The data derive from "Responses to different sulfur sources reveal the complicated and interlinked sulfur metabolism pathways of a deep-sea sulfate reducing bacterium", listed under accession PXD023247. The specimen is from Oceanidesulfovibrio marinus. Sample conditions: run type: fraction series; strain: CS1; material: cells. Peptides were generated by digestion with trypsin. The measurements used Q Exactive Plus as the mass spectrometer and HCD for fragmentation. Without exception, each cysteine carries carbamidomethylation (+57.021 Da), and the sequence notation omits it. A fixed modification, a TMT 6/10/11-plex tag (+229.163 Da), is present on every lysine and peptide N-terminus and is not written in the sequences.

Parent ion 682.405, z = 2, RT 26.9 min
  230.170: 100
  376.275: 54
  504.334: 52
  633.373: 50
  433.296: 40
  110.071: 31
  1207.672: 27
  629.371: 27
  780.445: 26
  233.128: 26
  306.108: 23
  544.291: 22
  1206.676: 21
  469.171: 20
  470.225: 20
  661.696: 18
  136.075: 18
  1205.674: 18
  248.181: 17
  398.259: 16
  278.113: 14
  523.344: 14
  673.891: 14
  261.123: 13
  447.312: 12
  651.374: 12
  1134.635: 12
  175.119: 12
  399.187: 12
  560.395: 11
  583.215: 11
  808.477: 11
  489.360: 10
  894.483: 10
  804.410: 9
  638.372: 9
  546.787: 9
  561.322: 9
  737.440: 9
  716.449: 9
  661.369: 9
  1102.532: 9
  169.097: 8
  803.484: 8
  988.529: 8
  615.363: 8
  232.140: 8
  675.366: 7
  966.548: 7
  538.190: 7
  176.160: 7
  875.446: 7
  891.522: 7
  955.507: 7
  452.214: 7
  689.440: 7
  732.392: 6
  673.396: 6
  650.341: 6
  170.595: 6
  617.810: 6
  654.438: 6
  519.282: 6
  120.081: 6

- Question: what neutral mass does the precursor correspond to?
  Take the m/z, subtract 1.00728, multiply what remains by 2, and you get 1362.795 Da.

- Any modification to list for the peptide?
  None to report.

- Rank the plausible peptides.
  PAYNEALK
P(correct): 0.99
Alternatives: none

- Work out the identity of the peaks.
  * 376.275 = y1
* 489.360 = y2
* 560.395 = y3
* 689.440 = y4
* 803.484 = y5
* 966.548 = y6
* 398.259 = b2
* 561.322 = b3
* 675.366 = b4
* 804.410 = b5
* 875.446 = b6
* 988.529 = b7
* 673.396 = precursor-H2O++
* 673.891 = precursor-NH3++
* 136.075 = imm(Y)
* 230.170 = cleaved tag